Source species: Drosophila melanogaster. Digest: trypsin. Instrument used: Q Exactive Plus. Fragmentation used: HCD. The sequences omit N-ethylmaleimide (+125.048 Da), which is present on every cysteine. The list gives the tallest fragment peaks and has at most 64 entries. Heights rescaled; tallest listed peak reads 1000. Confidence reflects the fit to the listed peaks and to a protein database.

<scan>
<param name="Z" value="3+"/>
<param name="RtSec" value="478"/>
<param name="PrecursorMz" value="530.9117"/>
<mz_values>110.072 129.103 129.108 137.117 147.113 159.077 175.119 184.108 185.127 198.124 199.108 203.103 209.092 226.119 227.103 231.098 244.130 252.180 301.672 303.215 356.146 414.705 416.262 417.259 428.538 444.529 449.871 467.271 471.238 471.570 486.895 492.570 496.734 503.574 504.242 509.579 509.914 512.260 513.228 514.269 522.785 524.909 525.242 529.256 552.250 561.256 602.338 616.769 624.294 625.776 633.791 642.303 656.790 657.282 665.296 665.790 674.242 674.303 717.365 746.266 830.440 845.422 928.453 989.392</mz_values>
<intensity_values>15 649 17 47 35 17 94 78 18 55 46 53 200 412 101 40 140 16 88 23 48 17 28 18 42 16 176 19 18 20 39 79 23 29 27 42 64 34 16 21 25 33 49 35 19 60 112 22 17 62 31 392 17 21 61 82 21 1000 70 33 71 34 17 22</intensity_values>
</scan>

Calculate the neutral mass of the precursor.
1589.713 Da, which is the difference m/z − 1.00728 multiplied by 3.

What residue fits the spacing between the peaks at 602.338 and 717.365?
The residue matching the gap of 115.027 is aspartate (D), residue mass 115.027.

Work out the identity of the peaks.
{"y1 +R": 175.119, "y2 +K": 303.215, "y3 +N": 417.259, "y5 +AN": 602.338, "y5 2+": 301.672, "y6 +D": 717.365, "y7 +Q": 845.422, "y8 2+ +M[+15.9949]": 496.734, "y9 2+ +E": 561.256, "y10 2+ +E": 625.776, "y11 2+ +P": 674.303, "y11 3+": 449.871, "y12 3+ +K": 492.570, "b2 +DK": 244.130, "b8": 989.392, "y4-NH3": 514.269, "y7-NH3 2+": 414.705, "y9-CH4SO 2+": 529.256, "y9-H2O 2+": 552.250, "y10-H2O 2+": 616.769, "y11-CH4SO 2+": 642.303, "y11-H2O 2+": 665.296, "y11-NH3 2+": 665.790, "b2-H2O": 226.119, "b2-NH3": 227.103, "prec-CH4SO 3+": 509.579, "prec-H2O 3+": 524.909, "int. PEE": 356.146, "int. PEEM[+15.9949]QD": 746.266, "prec-CH4SO 3+ M+1": 509.914, "prec-H2O 3+ M+1": 525.242}

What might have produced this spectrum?
DKPEEM[+15.9949]QDANNKR
Reliability: firm